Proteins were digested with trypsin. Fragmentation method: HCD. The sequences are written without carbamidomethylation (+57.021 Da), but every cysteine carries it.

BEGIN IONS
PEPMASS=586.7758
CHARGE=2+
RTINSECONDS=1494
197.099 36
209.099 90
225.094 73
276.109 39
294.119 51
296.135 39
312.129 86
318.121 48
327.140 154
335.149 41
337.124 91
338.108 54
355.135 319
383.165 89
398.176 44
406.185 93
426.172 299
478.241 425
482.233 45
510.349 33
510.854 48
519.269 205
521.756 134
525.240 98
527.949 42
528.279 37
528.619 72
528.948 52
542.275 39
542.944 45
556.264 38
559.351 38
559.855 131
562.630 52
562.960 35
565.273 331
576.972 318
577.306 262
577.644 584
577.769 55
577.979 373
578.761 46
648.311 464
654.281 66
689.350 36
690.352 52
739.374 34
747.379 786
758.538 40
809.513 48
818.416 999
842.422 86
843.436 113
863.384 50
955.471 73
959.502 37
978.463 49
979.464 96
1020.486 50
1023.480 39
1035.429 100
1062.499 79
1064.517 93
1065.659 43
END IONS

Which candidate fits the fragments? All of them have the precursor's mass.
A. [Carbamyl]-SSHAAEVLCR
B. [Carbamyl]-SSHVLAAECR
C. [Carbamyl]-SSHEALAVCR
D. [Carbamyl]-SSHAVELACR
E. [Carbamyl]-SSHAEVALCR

The answer is D. The b and y ion matches total 8 for A, 6 for B, 6 for C, 13 for D and 10 for E.

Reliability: 99%
Fragment matches: int(SHA) = 296.135 | y2-NH3 = 318.121 | a3 = 327.140 | y2 = 335.149 | b3-H2O = 337.124 | b3 = 355.135 | a4 = 398.176 | y3 = 406.185 | b4 = 426.172 | y8++ = 478.241 | y4 = 519.269 | y9++ = 521.756 | b5 = 525.240 | precursor-H2O++ = 577.769 | y5 = 648.311 | b6 = 654.281 | y6 = 747.379 | y7 = 818.416 | y8 = 955.471